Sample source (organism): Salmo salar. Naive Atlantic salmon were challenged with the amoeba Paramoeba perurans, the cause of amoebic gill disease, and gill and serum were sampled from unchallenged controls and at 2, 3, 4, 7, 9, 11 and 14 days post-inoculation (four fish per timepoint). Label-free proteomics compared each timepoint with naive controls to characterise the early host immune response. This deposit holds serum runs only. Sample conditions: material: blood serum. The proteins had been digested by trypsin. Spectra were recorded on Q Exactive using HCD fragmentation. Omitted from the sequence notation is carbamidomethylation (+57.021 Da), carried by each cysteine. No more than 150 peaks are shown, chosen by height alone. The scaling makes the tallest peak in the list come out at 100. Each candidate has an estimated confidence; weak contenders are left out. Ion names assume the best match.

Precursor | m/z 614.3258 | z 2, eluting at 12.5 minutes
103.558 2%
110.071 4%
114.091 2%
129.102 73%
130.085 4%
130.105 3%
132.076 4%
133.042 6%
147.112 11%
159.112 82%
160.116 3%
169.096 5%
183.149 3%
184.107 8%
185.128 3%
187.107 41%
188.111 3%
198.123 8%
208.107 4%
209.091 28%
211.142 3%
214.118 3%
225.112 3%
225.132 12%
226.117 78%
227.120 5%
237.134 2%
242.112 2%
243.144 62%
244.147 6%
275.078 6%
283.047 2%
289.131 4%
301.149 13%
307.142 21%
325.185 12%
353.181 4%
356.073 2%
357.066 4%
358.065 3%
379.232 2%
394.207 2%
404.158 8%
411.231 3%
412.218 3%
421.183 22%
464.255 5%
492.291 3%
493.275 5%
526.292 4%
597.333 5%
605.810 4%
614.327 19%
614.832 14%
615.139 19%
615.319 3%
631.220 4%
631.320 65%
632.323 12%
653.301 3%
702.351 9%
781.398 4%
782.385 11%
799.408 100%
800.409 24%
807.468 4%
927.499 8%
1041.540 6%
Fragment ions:
y1+ +K 147.112
y2+ +C 307.142
y3+ +N 421.183
y5+ +PI 631.320
y6+ +A 702.351
y7+ +P 799.408
y8+ +K 927.499
y8++ 464.255
y9+ +N 1041.540
b2+ +SV 187.107
b3+ +N 301.149
b5+ +KP 526.292
b6+ +A 597.333
b8+ +PI 807.468
y1-H2O+ 129.102
y1-NH3+ 130.085
y2-H2O+ 289.131
y3-NH3+ 404.158
y7-NH3+ 782.385
b2-H2O+ 169.096
b4-H2O+ 411.231
b4-NH3+ 412.218
a2+ 159.112
p-NH3++ 605.810
p++ 614.327
internal-PI-CO 183.149
internal-PI 211.142
internal-VN 214.118
internal-NK 243.144
internal-NC 275.078
internal-PIN 325.185
internal-PAPI 379.232
internal-PAPIN 493.275
internal-PAPINC 653.301
imm C(cam) 133.042
y1-H2O+ iso1 130.105
a2+ iso1 160.116
b2+ iso1 188.111
internal-NK iso1 244.147
p++ iso1 614.832
y5+ iso1 632.323
y7+ iso1 800.409
Candidate: SVNKPAPINCK, 0.90
Share of listed intensity explained: 76% | Cleavages seen: 8 of 10 | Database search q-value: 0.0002 | Protein: Complement component C8 alpha chain (c8a, A0A1S3LZ65) | Protein positions: 61-71 | Protein's organism: Salmo salar | Stretches of unproven order: S1-V2, P7-I8